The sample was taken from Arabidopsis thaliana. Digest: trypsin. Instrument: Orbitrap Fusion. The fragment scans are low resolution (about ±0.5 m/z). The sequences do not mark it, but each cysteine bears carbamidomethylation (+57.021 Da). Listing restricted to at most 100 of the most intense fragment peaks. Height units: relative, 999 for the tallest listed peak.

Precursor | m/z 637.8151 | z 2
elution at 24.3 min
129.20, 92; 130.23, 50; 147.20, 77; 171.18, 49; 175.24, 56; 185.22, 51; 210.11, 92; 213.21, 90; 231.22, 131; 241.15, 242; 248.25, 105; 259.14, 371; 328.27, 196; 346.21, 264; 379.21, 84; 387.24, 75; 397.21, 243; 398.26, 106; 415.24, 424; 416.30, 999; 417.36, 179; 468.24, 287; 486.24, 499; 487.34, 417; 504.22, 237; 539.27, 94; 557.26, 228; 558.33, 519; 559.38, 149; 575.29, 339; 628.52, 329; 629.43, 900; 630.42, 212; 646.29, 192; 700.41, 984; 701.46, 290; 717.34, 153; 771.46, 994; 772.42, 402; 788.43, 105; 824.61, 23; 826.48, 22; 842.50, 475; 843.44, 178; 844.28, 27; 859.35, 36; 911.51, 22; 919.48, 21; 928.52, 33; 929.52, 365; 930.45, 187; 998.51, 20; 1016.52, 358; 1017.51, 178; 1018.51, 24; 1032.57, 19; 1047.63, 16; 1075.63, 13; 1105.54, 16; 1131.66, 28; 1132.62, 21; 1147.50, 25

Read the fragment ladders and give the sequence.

The precursor is at m/z 637.8151, its charge is 2+, and its neutral mass is 1273.616 Da.

Take water plus a proton (19.018) as the start and read the y series from the C-terminus:
y1 147.20: +128.18 = K/Q
y2 248.25: +101.05 = T
y4 416.30: +168.05 = a gap consistent with A + P
y5 487.34: +71.04 = A
y6 558.33: +70.99 = A
y7 629.43: +71.10 = A
y8 700.41: +70.98 = A
y9 771.46: +71.05 = A
y10 842.50: +71.04 = A
y11 929.52: +87.02 = S
y12 1016.52: +87.00 = S
y13 1131.66: +115.14 = D
The last y ion falls 142.96 short of MH+, which corresponds to a gap (residues unknown)

b series, N-terminal residue first, counted from a proton (1.007):
b2 259.14: +258.13 = possibly E + E
b3 346.21: +87.07 = S
b5 504.22: +158.01 = a gap consistent with A + S, or G + T
b6 575.29: +71.07 = A
b7 646.29: +71.00 = A
b8 717.34: +71.05 = A
b9 788.43: +71.09 = A
b10 859.35: +70.92 = A

From these steps alone: [gap 142.96]DSSAAAAAA[gap 168.05]T(K/Q).

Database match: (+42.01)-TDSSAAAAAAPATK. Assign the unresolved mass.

The gap of 142.96 is (+42.01)-T, calculated 143.058.
The gap of 168.05 is PA, calculated 168.090.
The whole peptide comes to 1273.615 Da, against 1273.616 measured.

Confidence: strong
Marked peaks:
y1	147.20
y2	248.25
y4	416.30
y5	487.34
y6	558.33
y7	629.43
y8	700.41
y9	771.46
y10	842.50
y11	929.52
y12	1016.52
y13	1131.66
b2	259.14
b3	346.21
b5	504.22
b6	575.29
b7	646.29
b8	717.34
b9	788.43
b10	859.35
y1-18	129.20
y10-18	824.61
y11-18	911.51
y12-18	998.51
b2-18	241.15
b3-18	328.27
b4-18	415.24
b5-18	486.24
b6-18	557.26
a11	928.52
a2 or y2-17	231.22
prec-18^2+	628.52
y4 isotope	417.36
y6 isotope	559.38
y7 isotope	630.42
y8 isotope	701.46
y9 isotope	772.42
y10 isotope	843.44
y11 isotope	930.45
y12 isotope	1017.51
y13 isotope	1132.62